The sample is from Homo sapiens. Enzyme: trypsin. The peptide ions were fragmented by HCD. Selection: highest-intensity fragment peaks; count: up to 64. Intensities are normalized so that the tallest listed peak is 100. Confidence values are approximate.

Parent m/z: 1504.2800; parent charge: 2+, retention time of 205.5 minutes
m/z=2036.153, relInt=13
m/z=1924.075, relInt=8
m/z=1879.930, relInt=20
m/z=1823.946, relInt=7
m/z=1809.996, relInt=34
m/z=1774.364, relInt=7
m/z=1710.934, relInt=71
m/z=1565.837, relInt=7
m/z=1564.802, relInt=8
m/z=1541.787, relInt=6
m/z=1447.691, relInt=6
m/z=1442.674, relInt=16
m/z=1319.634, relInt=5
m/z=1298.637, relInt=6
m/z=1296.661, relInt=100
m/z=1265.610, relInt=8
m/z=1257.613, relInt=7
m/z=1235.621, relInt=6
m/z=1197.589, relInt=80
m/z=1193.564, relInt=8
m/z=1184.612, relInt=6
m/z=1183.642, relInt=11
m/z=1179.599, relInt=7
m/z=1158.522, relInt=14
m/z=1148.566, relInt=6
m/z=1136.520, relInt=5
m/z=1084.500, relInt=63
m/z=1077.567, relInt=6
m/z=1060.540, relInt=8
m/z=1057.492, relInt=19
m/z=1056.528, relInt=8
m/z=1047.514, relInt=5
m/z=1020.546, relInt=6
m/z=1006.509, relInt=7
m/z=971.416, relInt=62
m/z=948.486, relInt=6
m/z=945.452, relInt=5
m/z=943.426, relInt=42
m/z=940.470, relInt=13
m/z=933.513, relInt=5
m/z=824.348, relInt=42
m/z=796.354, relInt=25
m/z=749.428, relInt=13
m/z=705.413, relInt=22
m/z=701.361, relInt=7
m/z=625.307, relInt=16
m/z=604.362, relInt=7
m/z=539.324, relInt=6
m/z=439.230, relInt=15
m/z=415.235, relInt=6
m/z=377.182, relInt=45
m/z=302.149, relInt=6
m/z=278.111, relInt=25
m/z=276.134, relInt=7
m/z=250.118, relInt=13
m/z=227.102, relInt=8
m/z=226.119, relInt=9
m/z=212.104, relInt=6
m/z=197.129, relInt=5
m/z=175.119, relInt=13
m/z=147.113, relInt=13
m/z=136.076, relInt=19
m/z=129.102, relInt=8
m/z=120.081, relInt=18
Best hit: VNSEQEHFLIVPFGLLYSEVTASSLVK picked at isotope +1 (good, 90%)
Molecular formula: C139H216N32O42; Calculated monoisotopic mass: 3005.5750 Da; Cleavages seen: 11 of 26; Protein match: Alpha-adducin (ADD1, P35611); Organism: Homo sapiens
Matched peaks: 120.081 [imm F]; 129.102 [y1-H2O]; 136.076 [imm Y]; 147.113 [y1]; 197.129 [int VP]; 302.149 [int PFG]; 415.235 [int PFGL]; 604.362 [y6]; 705.413 [y7]; 796.354 [a7]; 824.348 [b7]; 933.513 [y9]; 943.426 [a8]; 971.416 [b8]; 1020.546 [y10]; 1084.500 [b9]; 1179.599 [b10-H2O]; 1183.642 [y11]; 1197.589 [b10]; 1296.661 [b11]; 1710.934 [y16]; 1809.996 [y17]; 1823.946 [b16]; 2036.153 [y19]